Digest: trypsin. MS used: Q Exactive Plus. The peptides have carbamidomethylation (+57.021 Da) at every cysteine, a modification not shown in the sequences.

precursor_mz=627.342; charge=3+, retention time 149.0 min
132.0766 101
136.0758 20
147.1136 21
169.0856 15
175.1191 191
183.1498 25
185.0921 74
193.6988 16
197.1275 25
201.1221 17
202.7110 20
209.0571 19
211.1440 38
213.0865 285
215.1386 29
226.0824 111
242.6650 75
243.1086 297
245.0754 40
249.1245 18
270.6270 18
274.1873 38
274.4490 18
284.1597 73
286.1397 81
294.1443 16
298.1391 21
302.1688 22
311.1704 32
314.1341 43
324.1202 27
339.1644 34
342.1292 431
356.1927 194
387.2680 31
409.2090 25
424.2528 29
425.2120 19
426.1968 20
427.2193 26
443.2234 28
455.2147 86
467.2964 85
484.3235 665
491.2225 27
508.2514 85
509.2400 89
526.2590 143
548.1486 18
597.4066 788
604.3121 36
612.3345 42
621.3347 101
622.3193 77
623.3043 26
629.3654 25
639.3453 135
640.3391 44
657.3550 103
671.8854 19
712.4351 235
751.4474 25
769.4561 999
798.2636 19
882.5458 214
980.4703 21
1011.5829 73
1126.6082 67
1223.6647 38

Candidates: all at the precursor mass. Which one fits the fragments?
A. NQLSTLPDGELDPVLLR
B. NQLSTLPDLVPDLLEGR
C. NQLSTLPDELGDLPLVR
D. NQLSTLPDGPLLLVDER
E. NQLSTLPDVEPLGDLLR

NQLSTLPDELGDLPLVR (C). Ion types: b and y; matched: 11 for A, 9 for B, 17 for C, 9 for D and 9 for E.

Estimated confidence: firm, 99%
Fragment annotation: y1 = 175.1191, int LP-CO = 183.1498, int PD-CO = 185.0921, int TL-H2O = 197.1275, int LS = 201.1221, int LP = 211.1440, int PD = 213.0865, int TL = 215.1386, b2-NH3 = 226.0824, y4^2+ = 242.6650, b2 = 243.1086, int DE = 245.0754, y2 = 274.1873, int LST-H2O = 284.1597, int LGD = 286.1397, int LST = 302.1688, int PDE-H2O = 324.1202, b3-NH3 = 339.1644, int PDE = 342.1292, b3 = 356.1927, y3 = 387.2680, b4-H2O = 425.2120, b4-NH3 = 426.1968, int TLPD = 427.2193, b4 = 443.2234, int LPDE = 455.2147, y4-NH3 = 467.2964, y4 = 484.3235, b5-H2O = 526.2590, y5 = 597.4066, y11^2+ = 612.3345, precursor-H2O^3+ = 621.3347, a6 = 629.3654, b6-H2O = 639.3453, b6 = 657.3550, y6 = 712.4351, y7-H2O = 751.4474, y7 = 769.4561, y8 = 882.5458, b9-H2O = 980.4703, y9 = 1011.5829, y10 = 1126.6082, y11 = 1223.6647